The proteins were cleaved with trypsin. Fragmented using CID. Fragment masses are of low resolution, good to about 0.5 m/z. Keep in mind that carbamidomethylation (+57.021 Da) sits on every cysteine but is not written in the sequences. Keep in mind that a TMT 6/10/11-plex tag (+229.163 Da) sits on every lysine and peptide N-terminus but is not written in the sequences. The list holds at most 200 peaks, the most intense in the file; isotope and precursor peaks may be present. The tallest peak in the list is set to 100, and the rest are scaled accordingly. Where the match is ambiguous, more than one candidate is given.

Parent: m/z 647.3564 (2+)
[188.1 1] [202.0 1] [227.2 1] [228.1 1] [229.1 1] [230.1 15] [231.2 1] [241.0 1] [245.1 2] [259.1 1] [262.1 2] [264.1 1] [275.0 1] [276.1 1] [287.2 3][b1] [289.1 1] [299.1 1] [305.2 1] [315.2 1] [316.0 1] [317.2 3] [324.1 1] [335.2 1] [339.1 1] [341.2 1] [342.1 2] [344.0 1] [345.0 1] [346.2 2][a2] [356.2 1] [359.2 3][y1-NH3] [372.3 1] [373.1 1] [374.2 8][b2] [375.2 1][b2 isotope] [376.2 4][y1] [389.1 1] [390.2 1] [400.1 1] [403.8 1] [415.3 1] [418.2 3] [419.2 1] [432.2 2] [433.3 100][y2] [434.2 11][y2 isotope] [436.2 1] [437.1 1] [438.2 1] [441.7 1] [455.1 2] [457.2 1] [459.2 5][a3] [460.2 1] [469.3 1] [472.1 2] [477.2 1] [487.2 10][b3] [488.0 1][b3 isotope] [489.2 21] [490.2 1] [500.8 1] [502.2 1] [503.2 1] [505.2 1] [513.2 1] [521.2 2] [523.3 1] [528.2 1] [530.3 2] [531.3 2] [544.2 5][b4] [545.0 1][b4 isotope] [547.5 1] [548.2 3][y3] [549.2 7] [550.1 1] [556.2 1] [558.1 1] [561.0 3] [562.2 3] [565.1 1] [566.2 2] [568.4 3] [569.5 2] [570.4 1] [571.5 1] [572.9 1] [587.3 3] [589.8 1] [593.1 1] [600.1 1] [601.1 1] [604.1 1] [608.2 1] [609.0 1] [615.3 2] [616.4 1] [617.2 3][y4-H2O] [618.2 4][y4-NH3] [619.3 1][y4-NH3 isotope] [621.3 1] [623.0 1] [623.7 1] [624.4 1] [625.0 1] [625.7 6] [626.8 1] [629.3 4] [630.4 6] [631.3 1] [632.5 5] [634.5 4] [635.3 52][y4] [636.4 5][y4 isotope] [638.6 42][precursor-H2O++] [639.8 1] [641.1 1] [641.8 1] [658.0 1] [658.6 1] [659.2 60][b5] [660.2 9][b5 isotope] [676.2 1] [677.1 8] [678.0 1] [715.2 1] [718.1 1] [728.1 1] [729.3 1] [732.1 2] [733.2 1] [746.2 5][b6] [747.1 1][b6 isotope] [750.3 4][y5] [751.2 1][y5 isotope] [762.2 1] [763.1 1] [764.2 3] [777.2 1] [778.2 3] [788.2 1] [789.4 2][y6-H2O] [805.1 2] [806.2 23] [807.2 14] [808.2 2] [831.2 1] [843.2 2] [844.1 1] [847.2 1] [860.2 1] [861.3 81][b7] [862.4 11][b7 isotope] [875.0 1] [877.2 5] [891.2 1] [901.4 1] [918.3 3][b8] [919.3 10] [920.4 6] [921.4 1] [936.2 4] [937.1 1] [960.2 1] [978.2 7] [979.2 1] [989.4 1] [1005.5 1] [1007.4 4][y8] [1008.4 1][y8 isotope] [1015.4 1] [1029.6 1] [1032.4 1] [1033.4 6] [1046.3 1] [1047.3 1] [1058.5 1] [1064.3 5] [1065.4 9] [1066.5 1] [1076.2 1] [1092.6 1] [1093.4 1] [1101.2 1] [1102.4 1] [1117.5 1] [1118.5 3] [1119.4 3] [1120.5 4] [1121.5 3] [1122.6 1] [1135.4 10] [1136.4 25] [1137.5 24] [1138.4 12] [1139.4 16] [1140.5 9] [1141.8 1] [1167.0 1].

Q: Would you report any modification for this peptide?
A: No, none.

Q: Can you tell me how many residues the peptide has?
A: Peptide length = 9 residues.

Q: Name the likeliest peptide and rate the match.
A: GSLGDSDGK
Certainty: high

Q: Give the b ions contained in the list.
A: b1, b2, b3, b4, b5, b6, b7 and b8.

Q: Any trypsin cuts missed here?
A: Count: 0.

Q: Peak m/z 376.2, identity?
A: The signal at m/z 376.2 is annotated y1: the last residue (K), charge 1+.

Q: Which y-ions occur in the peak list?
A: y1, y2, y3, y4, y5 and y8.